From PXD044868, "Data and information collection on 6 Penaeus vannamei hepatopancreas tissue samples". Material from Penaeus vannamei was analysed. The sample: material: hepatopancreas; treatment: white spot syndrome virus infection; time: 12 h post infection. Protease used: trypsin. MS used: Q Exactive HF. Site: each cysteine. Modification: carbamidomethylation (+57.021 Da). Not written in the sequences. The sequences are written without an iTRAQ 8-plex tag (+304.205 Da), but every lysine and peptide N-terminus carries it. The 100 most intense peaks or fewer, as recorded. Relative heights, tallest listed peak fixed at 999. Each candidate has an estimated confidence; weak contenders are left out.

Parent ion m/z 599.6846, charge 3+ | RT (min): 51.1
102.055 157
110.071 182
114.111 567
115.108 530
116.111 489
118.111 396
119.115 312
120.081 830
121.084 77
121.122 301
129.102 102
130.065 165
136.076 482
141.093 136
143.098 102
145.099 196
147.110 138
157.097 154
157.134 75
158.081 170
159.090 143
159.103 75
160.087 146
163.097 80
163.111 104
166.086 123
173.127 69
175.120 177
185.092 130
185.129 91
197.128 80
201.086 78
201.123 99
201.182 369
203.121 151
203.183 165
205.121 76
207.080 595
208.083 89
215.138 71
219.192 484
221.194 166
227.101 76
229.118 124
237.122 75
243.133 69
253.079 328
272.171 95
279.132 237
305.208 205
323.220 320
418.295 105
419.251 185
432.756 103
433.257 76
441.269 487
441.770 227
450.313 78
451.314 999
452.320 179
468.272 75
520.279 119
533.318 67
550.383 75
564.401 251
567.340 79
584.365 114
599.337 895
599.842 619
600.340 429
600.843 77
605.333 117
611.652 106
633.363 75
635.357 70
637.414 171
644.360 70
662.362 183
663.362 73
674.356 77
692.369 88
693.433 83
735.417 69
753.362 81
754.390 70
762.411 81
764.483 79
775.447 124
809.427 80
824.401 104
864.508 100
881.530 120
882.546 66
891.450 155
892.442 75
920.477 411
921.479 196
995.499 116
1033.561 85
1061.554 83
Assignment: NWSLDLAELK
Certainty: 0.99
Other candidates: none in contention
Modifications: only the fixed ones
Bond coverage: 8 of 9
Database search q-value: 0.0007
Order not fixed by the main ion series: L4-D5
Marked peaks:
102.055	immonium E
114.111	tag reporter
115.108	tag reporter
116.111	tag reporter
118.111	tag reporter
119.115	tag reporter
121.122	tag reporter
159.090	immonium W
419.251	b1
451.314	y1
452.320	y1+i
564.401	y2
605.333	b2
674.356	b3-H2O
692.369	b3
693.433	y3
764.483	y4
920.477	b5
921.479	b5+i
1033.561	b6